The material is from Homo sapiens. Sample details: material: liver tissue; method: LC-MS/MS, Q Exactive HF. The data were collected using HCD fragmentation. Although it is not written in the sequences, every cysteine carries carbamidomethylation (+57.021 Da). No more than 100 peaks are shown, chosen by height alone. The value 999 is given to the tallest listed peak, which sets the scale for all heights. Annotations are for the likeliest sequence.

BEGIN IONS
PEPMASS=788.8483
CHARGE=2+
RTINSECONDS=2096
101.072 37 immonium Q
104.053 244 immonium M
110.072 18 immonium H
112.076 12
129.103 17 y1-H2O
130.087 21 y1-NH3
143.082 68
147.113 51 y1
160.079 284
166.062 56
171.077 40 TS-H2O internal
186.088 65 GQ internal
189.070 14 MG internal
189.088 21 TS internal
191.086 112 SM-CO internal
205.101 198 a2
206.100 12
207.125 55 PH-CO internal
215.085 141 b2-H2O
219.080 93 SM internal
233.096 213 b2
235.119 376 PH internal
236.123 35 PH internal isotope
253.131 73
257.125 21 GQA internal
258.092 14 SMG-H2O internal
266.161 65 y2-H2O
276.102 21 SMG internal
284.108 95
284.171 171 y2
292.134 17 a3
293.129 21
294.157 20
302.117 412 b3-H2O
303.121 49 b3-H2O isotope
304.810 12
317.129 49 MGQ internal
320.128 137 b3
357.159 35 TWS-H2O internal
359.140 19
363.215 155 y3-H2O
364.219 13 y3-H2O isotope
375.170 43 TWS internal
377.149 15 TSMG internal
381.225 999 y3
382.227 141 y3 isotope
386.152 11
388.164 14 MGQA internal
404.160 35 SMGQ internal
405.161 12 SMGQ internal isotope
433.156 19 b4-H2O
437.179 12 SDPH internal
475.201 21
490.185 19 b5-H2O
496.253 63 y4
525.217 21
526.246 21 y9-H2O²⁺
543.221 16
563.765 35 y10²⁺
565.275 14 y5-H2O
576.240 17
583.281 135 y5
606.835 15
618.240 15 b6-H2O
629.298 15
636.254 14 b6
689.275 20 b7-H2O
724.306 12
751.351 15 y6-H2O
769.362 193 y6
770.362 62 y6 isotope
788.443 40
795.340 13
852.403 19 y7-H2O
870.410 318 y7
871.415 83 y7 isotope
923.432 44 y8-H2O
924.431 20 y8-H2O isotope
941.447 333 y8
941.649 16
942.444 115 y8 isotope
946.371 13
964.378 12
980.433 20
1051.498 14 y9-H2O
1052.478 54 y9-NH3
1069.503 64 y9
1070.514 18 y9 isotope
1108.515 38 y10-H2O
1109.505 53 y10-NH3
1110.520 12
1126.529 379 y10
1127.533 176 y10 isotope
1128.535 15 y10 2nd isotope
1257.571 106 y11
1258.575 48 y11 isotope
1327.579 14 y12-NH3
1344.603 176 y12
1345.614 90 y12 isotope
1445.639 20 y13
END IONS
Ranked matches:
  MTSMGQATWSDPHK (confidence 99%)
Modified residues: none
Formula: C66H101N19O22S2
Theoretical neutral mass: 1575.6810 Da
Precursor mass error: +0.7 ppm
Explained intensity: 88%
Organism: Homo sapiens
Order not shown by the fragments: none